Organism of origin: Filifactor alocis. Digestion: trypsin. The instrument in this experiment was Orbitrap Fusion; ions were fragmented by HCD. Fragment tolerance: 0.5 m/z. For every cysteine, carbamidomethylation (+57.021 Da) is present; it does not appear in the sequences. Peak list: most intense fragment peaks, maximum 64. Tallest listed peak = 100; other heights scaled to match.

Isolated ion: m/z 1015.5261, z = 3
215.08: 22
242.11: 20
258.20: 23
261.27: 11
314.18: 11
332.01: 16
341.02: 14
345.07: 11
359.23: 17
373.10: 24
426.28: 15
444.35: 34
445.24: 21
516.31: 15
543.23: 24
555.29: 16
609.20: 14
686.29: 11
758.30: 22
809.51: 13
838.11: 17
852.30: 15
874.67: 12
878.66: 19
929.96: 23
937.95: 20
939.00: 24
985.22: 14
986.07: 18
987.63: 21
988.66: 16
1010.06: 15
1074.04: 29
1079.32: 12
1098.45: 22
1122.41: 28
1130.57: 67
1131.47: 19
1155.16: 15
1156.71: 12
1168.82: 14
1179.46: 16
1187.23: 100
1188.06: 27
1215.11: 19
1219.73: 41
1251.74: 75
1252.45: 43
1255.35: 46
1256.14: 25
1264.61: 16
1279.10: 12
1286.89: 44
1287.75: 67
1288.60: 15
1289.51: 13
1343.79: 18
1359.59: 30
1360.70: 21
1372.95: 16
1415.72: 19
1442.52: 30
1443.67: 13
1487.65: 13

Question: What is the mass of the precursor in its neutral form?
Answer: (m/z − 1.00728) × 3 = 3043.556 Da.

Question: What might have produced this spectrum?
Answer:
- VDSGLAELNNGVQLM(ox)KPFELDELLANAK - almost certain, 98%

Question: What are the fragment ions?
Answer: 215.08 = b(2) | 314.18 = y(3)-H2O | 332.01 = y(3) | 341.02 = b(4)-H2O | 359.23 = b(4) | 516.31 = y(5) | 543.23 = b(6) | 758.30 = y(7) | 874.67 = y(15)++ | 1074.04 = y(19)++ | 1098.45 = y(10)-NH3 | 1130.57 = y(20)++ | 1187.23 = y(21)++ | 1251.74 = y(22)++ | 1286.89 = y(23)++ | 1343.79 = y(24)++ | 1359.59 = y(12) | 1360.70 = y(12) iso1 | 1415.72 = y(26)++ | 1487.65 = y(13)

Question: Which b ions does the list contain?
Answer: b2, b4 and b6.